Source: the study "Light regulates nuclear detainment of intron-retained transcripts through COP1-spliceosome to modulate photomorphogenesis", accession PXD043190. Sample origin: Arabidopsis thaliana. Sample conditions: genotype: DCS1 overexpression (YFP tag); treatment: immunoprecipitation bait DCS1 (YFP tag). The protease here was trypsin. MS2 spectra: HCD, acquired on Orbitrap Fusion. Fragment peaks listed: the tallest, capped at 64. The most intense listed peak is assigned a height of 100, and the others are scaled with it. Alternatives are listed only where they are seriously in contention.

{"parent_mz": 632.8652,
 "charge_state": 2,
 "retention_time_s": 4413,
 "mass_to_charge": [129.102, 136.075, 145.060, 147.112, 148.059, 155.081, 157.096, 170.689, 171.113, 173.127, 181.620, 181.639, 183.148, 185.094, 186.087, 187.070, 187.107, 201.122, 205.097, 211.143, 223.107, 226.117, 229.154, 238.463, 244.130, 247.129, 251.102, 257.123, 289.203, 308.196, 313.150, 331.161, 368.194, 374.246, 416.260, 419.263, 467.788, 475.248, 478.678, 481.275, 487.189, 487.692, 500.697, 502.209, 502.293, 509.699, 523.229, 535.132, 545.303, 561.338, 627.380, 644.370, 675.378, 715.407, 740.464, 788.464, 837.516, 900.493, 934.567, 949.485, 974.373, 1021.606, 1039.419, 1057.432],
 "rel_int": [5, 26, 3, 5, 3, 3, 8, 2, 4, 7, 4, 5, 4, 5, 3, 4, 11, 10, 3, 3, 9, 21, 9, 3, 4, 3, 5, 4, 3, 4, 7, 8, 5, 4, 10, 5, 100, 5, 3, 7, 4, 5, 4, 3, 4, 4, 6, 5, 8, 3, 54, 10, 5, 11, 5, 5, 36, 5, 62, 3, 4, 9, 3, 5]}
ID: GSVSPPLPGVNIK
Certainty: 0.99
PTMs: none | Formula: C57H97N15O17 | Cleavages seen: 7 of 12 | Neutral mass: 1263.716 Da | Peptide ends: one end was not made by the enzyme | Order not shown by the fragments: G1-S2, P8-I12
Assigned peaks: 129.10 y1-H2O; 145.06 b2; 147.11 y1; 155.08 PG internal; 157.10 GV internal; 183.15 PL-CO internal; 187.11 SV internal; 211.14 PL internal; 226.12 b3-H2O; 244.13 b3; 308.20 PPL internal; 313.15 b4-H2O; 331.16 b4; 368.19 PGVN internal; 419.26 y8 2+; 467.79 y9 2+; 481.28 PGVNI internal; 502.29 y10-H2O 2+; 561.34 PPLPGV internal; 627.38 y6; 740.46 y7; 837.52 y8; 934.57 y9; 1021.61 y10